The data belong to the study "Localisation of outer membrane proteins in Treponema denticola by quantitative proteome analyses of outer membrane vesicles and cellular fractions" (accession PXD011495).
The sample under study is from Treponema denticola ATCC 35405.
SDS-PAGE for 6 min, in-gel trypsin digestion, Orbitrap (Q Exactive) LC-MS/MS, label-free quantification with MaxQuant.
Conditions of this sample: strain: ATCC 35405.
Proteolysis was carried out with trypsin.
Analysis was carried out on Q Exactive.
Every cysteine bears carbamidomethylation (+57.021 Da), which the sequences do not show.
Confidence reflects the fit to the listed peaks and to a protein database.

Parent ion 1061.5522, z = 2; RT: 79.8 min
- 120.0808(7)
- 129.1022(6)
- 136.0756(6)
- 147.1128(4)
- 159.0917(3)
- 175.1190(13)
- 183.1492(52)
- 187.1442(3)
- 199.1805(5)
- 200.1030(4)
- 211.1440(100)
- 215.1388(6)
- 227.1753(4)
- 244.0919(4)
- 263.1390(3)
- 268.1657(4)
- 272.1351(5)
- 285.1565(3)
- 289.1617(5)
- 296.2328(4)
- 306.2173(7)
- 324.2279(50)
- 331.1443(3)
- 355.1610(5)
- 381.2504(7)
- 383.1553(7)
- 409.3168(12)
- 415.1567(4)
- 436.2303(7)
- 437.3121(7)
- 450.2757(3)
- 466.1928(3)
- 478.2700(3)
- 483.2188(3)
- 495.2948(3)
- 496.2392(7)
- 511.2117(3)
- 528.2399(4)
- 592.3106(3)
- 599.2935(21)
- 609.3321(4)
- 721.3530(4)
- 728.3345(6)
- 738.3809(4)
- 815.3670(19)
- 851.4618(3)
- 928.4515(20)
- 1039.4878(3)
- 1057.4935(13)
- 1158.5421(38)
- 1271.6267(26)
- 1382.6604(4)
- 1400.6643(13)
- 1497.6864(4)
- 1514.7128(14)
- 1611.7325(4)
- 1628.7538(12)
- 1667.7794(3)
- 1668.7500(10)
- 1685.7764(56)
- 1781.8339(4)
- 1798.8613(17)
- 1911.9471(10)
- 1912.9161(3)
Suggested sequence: LPLIGNNEITELSEYFNR
Estimated confidence: high, 90%
Bonds covered: 16 of 17; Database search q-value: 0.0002; Protein match: Methyl-accepting chemotaxis protein, putative (TDE_1284, Q73N71); Protein positions: 347-364; Species: Treponema denticola
Fragment matches: 120.08 (Imm-F), 136.08 (Imm-Y), 175.12 (y1), 183.15 (a2), 187.14 (int(IT-28)), 199.18 (int(LI-28)), 211.14 (b2), 215.14 (int(IT)), 227.18 (int(LI)), 244.09 (int(NE)), 272.14 (y2-17), 285.16 (int(IGN)), 289.16 (y2), 296.23 (a3), 306.22 (b3-18), 324.23 (b3), 381.25 (int(PLIG)), 409.32 (a4), 415.16 (int(GNNE)), 436.23 (y3), 437.31 (b4), 495.29 (int(PLIGN)), 599.29 (y4), 609.33 (int(PLIGNN)), 728.33 (y5), 815.37 (y6), 851.46 (b8), 928.45 (y7), 1039.49 (y8-18), 1057.49 (y8), 1158.54 (y9), 1271.63 (y10), 1382.66 (y11-18), 1400.66 (y11), 1497.69 (y12-17), 1514.71 (y12), 1611.73 (y13-17), 1628.75 (y13), 1667.78 (y14-18), 1668.75 (y14-17), 1685.78 (y14), 1781.83 (y15-17), 1798.86 (y15), 1911.95 (y16)